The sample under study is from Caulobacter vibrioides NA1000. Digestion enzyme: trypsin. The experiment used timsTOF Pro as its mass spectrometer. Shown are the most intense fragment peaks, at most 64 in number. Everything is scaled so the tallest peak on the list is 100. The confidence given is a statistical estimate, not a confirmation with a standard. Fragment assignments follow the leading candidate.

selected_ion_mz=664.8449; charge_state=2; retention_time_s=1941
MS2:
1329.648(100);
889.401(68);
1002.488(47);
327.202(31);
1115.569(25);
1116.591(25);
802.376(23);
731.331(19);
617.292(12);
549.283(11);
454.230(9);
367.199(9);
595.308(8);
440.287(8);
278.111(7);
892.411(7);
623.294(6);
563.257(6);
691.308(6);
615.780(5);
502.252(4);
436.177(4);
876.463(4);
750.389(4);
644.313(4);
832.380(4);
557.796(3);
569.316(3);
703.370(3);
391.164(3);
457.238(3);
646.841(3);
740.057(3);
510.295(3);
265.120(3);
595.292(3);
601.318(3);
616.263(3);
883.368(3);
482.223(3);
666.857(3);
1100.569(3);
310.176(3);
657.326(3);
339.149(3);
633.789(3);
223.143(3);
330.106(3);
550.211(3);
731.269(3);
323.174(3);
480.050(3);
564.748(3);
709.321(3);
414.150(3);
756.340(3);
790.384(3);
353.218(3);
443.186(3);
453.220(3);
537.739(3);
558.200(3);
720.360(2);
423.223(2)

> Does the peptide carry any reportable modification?
Modifications to report: none.

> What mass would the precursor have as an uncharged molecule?
1327.675 Da [(m/z − 1.00728) × 2].

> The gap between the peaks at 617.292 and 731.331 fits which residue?
The gap comes to 114.039. The residue that fits is asparagine (N), residue mass 114.043.

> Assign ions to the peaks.
367.199 → y3
454.230 → y4
617.292 → y5
731.331 → y6
802.376 → y7
889.401 → y8
1002.488 → y9
1115.569 → y10
327.202 → b3
440.287 → b4
549.283 → y10-H2O²⁺
310.176 → b3-NH3
510.295 → b5-NH3
278.111 → int(NY)

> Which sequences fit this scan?
NVLLSANYSYGK (very high)

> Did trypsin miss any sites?
It has none.